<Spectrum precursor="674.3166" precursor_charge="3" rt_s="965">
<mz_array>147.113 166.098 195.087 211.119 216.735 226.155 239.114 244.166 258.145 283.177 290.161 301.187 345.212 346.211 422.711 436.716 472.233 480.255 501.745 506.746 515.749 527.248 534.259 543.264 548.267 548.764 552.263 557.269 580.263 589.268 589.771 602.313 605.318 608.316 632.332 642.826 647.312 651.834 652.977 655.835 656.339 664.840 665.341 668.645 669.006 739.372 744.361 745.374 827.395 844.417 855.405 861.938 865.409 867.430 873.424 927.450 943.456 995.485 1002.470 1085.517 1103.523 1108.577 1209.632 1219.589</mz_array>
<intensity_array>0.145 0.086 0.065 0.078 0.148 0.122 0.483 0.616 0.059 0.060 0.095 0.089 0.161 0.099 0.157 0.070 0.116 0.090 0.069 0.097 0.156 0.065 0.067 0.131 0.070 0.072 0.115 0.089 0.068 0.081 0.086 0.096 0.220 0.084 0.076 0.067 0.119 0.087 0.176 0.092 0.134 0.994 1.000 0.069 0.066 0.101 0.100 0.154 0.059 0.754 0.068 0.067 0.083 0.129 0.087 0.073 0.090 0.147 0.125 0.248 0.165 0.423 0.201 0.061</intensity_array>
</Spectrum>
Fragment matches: 147.11 = y1, 346.21 = y3, 632.33 = y6, 844.42 = y8, 422.71 = y8 2+, 258.15 = b2, 744.36 = b6, 436.72 = b7 2+, 943.46 = b8, 472.23 = b8 2+, 515.75 = b9 2+, 589.27 = b10 2+, 827.40 = y8-NH3, 927.45 = y9-CH4SO, 1085.52 = y11-CH4SO, 855.41 = b7-NH3, 506.75 = b9-H2O 2+, 580.26 = b10-H2O 2+, 668.65 = precursor-NH3 3+, 589.77 = b10 2+ isotope
Best hit: KERNTDQASM[Oxidation]PDNTAAQK
Estimated confidence: 0.99
Modified residues: oxidation on M10; Calculated monoisotopic mass: 2019.9280 Da; Precursor mass error: -0.0 ppm; Bond coverage: 9 of 17; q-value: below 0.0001; Precursor neutral mass: 2019.928 Da
Likely co-fragmented peptide: HTLQQHQETPK, 2+, precursor 673.84. Ions: 239.11 = b2, 244.17 = y2, 345.21 = y3, 480.26 = b4, 602.31 = y5, 608.32 = b5, 739.37 = y6, 745.37 = b6, 867.43 = y7, 995.49 = y8, 1002.47 = b8, 1103.52 = b9, 1108.58 = y9

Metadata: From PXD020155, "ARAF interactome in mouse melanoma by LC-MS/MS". The sample originates from Mus musculus. Recorded for this sample: strain: NRAS-mutated mouse melanoma cells; material: cultured melanoma cells; medium: HAM F-12 with 10% fetal bovine serum; extract: anti-ARAF immunoprecipitation, on-bead tryptic digest. Digestion of the proteins employed trypsin. MS2 spectra: HCD, acquired on Q Exactive HF-X.